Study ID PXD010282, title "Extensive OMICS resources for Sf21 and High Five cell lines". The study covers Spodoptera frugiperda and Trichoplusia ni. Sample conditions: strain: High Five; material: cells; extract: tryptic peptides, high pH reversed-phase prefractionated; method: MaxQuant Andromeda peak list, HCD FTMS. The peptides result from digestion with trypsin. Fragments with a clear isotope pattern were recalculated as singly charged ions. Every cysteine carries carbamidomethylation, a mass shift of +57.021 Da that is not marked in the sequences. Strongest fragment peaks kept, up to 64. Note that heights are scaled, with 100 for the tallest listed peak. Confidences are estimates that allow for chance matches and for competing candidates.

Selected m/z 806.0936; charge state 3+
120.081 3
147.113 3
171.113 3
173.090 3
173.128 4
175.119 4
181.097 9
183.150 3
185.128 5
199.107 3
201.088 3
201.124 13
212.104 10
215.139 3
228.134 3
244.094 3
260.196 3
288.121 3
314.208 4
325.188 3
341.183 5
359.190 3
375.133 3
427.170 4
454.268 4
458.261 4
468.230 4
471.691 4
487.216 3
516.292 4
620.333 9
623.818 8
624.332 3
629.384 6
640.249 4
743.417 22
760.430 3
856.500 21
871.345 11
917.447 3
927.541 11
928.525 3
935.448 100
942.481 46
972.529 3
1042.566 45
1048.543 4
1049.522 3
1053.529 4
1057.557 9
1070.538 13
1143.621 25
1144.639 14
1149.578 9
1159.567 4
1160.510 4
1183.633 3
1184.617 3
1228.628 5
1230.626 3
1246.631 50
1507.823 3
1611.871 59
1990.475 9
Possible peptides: {"IASSIVAQTADIPTLPW(+31.99)SGSELK": 0.40}
Fragment annotation:
y1	147.113
y2	260.196
y6	620.333
y8	935.448
y8(2+)	468.230
y9	1048.543
y10	1149.578
y11	1246.631
y11(2+)	623.818
b2	185.128
b4	359.190
b11	1057.557
y4-H2O	458.261
y8-H2O	917.447
y11-H2O	1228.628
b4-H2O	341.183
b5-H2O	454.268
int(TAD)	288.121